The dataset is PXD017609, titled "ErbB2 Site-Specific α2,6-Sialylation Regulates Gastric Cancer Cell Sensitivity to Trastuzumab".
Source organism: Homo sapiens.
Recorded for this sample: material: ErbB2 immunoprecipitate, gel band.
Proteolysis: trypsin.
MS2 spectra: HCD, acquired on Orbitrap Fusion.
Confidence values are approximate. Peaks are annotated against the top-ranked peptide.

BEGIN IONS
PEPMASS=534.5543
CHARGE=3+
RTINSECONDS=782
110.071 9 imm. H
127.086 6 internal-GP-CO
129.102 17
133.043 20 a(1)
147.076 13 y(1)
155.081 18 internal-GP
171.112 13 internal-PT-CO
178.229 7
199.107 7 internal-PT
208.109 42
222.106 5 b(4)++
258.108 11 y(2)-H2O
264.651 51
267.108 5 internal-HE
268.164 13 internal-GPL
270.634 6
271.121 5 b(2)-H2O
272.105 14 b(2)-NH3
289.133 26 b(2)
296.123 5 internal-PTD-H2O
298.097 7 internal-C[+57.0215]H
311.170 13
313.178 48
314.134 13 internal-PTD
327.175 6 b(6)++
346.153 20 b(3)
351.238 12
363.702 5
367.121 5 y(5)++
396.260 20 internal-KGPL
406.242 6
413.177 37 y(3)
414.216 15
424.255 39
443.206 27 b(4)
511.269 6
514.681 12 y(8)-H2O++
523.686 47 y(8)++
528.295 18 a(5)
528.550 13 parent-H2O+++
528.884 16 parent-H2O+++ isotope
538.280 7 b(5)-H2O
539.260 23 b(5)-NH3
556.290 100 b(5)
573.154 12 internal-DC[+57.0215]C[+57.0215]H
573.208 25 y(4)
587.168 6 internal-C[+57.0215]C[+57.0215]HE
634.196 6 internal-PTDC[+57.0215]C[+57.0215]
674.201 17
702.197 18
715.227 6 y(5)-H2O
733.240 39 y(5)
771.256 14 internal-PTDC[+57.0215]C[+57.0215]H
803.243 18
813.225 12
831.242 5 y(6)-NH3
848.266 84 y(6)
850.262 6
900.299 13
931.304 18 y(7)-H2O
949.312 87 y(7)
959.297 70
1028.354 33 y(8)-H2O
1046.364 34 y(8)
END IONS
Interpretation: C[+57.0215]KGPLPTDC[+57.0215]C[+57.0215]HEQ
Assignment confidence: 0.99
Modified residues: carbamidomethylation on C1, carbamidomethylation on C9 and carbamidomethylation on C10
Chemical formula: C63H100N20O23S3
Calculated monoisotopic mass: 1600.6432 Da
Precursor mass error: -1.3 ppm
Bonds covered: 10 of 12
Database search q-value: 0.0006
Protein: Receptor tyrosine-protein kinase erbB-2 (ERBB2, P04626)
Residues: 227-239
Taxon: Homo sapiens
Measured neutral mass: 1600.641 Da
Stretches of unproven order: C1-K2, H11-E12